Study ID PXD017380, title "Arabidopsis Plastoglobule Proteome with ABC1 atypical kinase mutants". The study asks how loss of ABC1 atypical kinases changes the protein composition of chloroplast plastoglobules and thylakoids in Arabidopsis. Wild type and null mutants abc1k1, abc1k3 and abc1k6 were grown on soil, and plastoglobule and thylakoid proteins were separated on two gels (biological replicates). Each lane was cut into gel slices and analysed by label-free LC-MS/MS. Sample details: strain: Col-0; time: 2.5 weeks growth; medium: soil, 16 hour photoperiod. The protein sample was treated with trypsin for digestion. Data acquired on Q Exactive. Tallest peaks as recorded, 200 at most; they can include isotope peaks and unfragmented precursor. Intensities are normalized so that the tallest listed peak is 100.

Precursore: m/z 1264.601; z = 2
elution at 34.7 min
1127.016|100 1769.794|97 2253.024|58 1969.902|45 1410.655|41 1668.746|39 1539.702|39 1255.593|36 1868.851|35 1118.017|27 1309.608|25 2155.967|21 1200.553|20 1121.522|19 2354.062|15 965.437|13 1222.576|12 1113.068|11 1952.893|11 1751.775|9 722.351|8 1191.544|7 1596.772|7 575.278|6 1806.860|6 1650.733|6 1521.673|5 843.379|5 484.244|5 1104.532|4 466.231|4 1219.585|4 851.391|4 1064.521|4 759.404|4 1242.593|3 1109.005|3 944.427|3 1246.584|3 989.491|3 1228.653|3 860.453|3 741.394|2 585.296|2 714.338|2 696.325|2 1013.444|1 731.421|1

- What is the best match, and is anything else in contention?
    KFPGETVTEETSTGVNEFGVEDR (0.99)

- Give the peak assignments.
  484.244 internal PGETV; 575.278 y5; 722.351 y6; 741.394 b7-H2O; 759.404 b7; 851.391 y7; 860.453 b8; 965.437 y8; 989.491 b9; 1064.521 y9; 1118.017 y21-H2O^2; 1121.522 y10; 1127.016 y21^2; 1191.544 y22-H2O^2; 1200.553 y22^2; 1219.585 b11; 1222.576 y11; 1255.593 precursor-H2O^2; 1309.608 y12; 1410.655 y13; 1521.673 y14-H2O; 1539.702 y14; 1650.733 y15-H2O; 1668.746 y15; 1751.775 y16-H2O; 1769.794 y16; 1806.860 b17; 1868.851 y17; 1952.893 y18-NH3; 1969.902 y18; 2155.967 y20; 2253.024 y21; 2354.062 b22

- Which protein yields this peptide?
  Protein CURVATURE THYLAKOID 1D, chloroplastic (CURT1D, Q8LDD3), residues 55 to 77; number of other genes with the same peptide: 2.

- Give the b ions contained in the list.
  b7, b8, b9, b11, b17 and b22.

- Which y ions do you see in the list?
  y5, y6, y7, y8, y9, y10, y11, y12, y13, y14, y15, y16, y17, y18, y20, y21 and y22.